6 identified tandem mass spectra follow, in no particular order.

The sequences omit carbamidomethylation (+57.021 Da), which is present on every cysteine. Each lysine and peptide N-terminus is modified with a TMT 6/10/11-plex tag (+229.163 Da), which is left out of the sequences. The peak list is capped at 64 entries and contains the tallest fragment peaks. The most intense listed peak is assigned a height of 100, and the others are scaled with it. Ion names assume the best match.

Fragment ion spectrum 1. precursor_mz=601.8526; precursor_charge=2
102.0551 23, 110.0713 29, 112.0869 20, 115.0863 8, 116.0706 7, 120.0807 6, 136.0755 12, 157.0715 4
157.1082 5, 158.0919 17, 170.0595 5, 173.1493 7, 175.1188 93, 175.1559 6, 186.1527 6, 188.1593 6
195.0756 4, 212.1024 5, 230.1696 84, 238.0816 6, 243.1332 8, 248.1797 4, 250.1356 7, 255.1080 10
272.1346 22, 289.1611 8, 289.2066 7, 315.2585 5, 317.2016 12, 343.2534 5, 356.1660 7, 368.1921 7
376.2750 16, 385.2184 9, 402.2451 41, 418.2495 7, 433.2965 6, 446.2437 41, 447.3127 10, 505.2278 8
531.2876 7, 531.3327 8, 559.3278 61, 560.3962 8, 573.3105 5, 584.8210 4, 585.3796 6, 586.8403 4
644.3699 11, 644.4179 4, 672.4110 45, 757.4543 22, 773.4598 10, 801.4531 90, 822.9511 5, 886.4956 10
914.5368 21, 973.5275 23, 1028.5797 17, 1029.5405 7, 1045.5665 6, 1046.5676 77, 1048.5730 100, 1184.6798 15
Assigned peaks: y1 +R (175.1188); y2 +N (289.1611); y3 +L (402.2451); y4 +E (531.2876); y5 +I (644.3699); y6 +I (757.4543); y7 +E (886.4956); b1 +S (317.2016); b2 +E (446.2437); b3 +I (559.3278); b4 +I (672.4110); b5 +E (801.4531); b6 +L (914.5368); b7 +N (1028.5797); y1-H2O (157.1082); y1-NH3 (158.0919); y2-NH3 (272.1346); y3-NH3 (385.2184); a1 (289.2066); a2 (418.2495); a3 (531.3327); a4 (644.4179); a5 (773.4598); int EI (243.1332); immonium E (102.0551); immonium R-NH3 (112.0869); whole tag (230.1696)
Best hit: SEIIELNR
Match confidence: 0.99
Modified residues: only the fixed ones | Molecular formula: C49[13C]4H92N13[15N]O17 | Matched intensity: 61%

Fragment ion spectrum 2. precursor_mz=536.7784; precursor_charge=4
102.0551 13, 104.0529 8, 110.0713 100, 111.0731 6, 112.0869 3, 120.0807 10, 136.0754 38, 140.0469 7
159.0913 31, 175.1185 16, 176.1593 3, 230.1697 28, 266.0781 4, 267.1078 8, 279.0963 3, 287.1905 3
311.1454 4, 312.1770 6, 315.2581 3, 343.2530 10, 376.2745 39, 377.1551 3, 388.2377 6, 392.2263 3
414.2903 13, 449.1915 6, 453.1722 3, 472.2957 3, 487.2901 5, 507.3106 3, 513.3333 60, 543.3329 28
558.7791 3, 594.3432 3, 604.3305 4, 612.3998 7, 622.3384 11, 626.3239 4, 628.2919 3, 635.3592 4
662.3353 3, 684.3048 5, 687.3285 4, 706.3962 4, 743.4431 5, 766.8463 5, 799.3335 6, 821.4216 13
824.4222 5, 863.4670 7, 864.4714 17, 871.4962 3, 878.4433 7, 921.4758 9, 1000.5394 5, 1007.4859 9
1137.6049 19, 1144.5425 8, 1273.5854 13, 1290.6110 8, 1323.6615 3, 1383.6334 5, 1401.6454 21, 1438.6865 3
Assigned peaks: y1 +K (376.2745); y2 +H (513.3333); y3 +V (612.3998); y4 +M (743.4431); y5 +Q (871.4962); y6 +E (1000.5394); y7 +H (1137.6049); y9 +GE (1323.6615); y9++ (662.3353); y10 +D (1438.6865); b1 +I (343.2530); b2 +A (414.2903); b3 +E (543.3329); b4 +Y (706.3962); b5 +D (821.4216); b6 +G (878.4433); b7 +E (1007.4859); b8 +H (1144.5425); b9 +E (1273.5854); b10 +Q (1401.6454); b11++ +M (766.8463); b9-H2O++ (628.2919); b10-H2O (1383.6334); a1 (315.2581); int EH (267.1078); int YD (279.0963); int GEHE (453.1722); immonium E (102.0551); immonium M (104.0529); immonium H (110.0713); immonium Y (136.0754); whole tag (230.1697); immonium H iso1 (111.0731)
Best hit: IAEYDGEHEQMVHK
Match confidence: 0.99
Modified residues: only the fixed ones | Molecular formula: C88[13C]8H148N22[15N]2O29S | Matched intensity: 71% | From protein: Coiled-coil domain-containing protein 77 (NEMVEDRAFT_v1g214804, A7SN36)

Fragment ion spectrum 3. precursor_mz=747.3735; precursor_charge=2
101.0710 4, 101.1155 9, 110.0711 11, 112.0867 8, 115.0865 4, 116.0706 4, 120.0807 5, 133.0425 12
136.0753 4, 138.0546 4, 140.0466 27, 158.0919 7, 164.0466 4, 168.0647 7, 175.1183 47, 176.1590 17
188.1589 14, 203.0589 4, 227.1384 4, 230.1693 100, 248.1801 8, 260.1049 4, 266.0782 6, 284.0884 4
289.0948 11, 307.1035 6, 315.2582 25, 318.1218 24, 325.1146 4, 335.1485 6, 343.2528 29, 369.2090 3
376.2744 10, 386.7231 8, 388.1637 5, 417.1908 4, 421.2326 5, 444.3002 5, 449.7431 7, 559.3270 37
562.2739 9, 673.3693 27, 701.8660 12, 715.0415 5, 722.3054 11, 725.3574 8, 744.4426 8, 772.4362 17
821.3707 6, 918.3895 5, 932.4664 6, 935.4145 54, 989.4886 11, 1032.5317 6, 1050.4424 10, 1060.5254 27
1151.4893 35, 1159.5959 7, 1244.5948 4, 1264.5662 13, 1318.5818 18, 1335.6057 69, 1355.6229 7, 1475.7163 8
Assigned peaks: y1 +R (175.1183); y2 +C (335.1485); y5 +GAV (562.2739); y6 +C (722.3054); y7 +V (821.3707); y8 +N (935.4145); y9 +D (1050.4424); y10 +T (1151.4893); b1 +L (343.2528); b2 +T (444.3002); b3 +D (559.3270); b4 +N (673.3693); b5 +V (772.4362); b6 +C (932.4664); b7 +G (989.4886); b8 +A (1060.5254); b9 +V (1159.5959); y1-NH3 (158.0919); y2-NH3 (318.1218); y3-NH3 (417.1908); y8-NH3 (918.3895); a1 (315.2582); a5 (744.4426); a8 (1032.5317); int VC (260.1049); int CGA (289.0948); int VCGA (388.1637); immonium R-NH3 (112.0867); immonium C(cam) (133.0425); whole tag (230.1693)
Best hit: LTDNVCGAVCR
Match confidence: 0.99
Modified residues: only the fixed ones | Molecular formula: C57[13C]4H105N18[15N]O20S2 | Matched intensity: 63% | From protein: Importin N-terminal domain-containing protein (NEMVEDRAFT_v1g248390, A7T0R7)

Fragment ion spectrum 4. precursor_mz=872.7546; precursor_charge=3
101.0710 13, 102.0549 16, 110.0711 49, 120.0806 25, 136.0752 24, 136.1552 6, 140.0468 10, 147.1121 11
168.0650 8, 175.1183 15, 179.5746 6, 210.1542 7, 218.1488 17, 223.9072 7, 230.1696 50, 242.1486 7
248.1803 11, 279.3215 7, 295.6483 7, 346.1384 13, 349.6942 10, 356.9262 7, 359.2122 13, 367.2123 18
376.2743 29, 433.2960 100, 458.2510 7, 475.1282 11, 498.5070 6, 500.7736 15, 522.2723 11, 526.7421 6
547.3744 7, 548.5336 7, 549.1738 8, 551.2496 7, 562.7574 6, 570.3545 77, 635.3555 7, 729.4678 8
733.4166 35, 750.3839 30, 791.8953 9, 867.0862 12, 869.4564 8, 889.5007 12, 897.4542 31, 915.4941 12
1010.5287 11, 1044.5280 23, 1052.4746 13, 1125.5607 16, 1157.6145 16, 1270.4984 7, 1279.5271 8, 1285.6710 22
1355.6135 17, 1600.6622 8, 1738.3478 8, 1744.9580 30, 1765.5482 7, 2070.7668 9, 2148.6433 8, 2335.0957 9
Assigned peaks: y1 +K (376.2743); y2 +G (433.2960); y3 +H (570.3545); y4 +Y (733.4166); y4++ (367.2123); y6 +GV (889.5007); b1 +E (359.2122); b2 +Y (522.2723); b3 +L (635.3555); b4 +D (750.3839); b5 +F (897.4542); b6 +L (1010.5287); b7 +D (1125.5607); b9 +DD (1355.6135); y7-NH3++ (500.7736); a5 (869.4564); int DDDE (475.1282); immonium Q (101.0710); immonium E (102.0549); immonium H (110.0711); immonium F (120.0806); immonium Y (136.0752); whole tag (230.1696)
Best hit: EYLDFLDDDEDQGVYHGK
Match confidence: 0.99
Modified residues: only the fixed ones | Molecular formula: C111[13C]8H172N24[15N]2O40 | Matched intensity: 60% | From protein: DNA replication licensing factor MCM3 (NEMVEDRAFT_v1g215383, A7SPE9)

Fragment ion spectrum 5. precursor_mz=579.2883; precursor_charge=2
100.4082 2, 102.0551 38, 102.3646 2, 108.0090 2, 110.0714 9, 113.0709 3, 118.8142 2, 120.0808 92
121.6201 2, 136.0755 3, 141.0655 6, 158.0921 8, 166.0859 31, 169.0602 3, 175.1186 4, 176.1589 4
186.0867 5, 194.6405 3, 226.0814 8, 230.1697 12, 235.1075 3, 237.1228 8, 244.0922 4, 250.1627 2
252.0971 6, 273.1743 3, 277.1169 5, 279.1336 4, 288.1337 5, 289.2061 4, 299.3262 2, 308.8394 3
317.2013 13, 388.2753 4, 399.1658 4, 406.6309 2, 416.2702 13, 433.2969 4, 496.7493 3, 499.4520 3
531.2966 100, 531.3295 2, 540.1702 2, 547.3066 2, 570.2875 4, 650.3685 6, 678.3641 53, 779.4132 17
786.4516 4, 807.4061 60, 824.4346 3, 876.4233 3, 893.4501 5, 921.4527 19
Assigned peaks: y1 +F (166.0859); y2 +A (237.1228); b1 +S (317.2013); b2 +V (416.2702); b3 +D (531.2966); b4 +F (678.3641); b5 +E (807.4061); b6 +N (921.4527); a1 (289.2061); a2 (388.2753); a4 (650.3685); a5 (779.4132); a6 (893.4501); int NA-CO (158.0921); int NA (186.0867); int EN-H2O (226.0814); int EN (244.0922); int FE (277.1169); immonium E (102.0551); immonium F (120.0808); whole tag (230.1697)
Best hit: SVDFENAF
Match confidence: 0.98
Modified residues: only the fixed ones | Molecular formula: C50[13C]4H77N10[15N]O17 | Matched intensity: 83% | From protein: Gelsolin-like domain-containing protein (NEMVEDRAFT_v1g243391, A7S7K4)

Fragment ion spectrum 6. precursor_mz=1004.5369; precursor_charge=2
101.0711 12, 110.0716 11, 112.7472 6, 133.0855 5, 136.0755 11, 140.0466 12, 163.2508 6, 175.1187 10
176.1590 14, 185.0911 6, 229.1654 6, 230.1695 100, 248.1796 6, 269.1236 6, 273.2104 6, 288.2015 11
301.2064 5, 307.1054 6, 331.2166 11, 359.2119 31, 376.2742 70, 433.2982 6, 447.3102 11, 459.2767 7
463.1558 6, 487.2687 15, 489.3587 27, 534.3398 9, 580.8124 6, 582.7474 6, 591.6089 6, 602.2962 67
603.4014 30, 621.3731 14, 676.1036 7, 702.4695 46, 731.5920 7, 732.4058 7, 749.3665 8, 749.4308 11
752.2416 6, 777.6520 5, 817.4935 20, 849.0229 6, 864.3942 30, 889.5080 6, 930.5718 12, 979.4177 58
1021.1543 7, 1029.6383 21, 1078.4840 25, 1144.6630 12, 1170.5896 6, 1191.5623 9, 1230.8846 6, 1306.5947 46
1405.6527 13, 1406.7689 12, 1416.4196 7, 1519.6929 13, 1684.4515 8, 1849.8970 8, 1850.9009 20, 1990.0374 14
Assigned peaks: y1 +K (376.2742); y2 +L (489.3587); y3 +N (603.4014); y4 +V (702.4695); y5 +D (817.4935); y6 +I (930.5718); y7 +V (1029.6383); y8 +D (1144.6630); y10 +FD (1406.7689); b1 +E (359.2119); b2 +Q (487.2687); b3 +D (602.2962); b4 +F (749.3665); b5 +D (864.3942); b6 +D (979.4177); b7 +V (1078.4840); b8 +I (1191.5623); b9 +D (1306.5947); b10 +V (1405.6527); b11 +N (1519.6929); a1 (331.2166); a2 (459.2767); immonium Q (101.0711); whole tag (230.1695)
Best hit: EQDFDDVIDVNLK
Match confidence: 0.99
Modified residues: only the fixed ones | Molecular formula: C83[13C]8H144N18[15N]2O30 | Matched intensity: 68% | From protein: (3R)-3-hydroxyacyl-CoA dehydrogenase (NEMVEDRAFT_v1g241360, A7RXH2)

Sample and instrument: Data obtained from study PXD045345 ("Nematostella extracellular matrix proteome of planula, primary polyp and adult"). Sample: Nematostella vectensis. enzyme=trypsin. For these measurements the instrument was Q Exactive.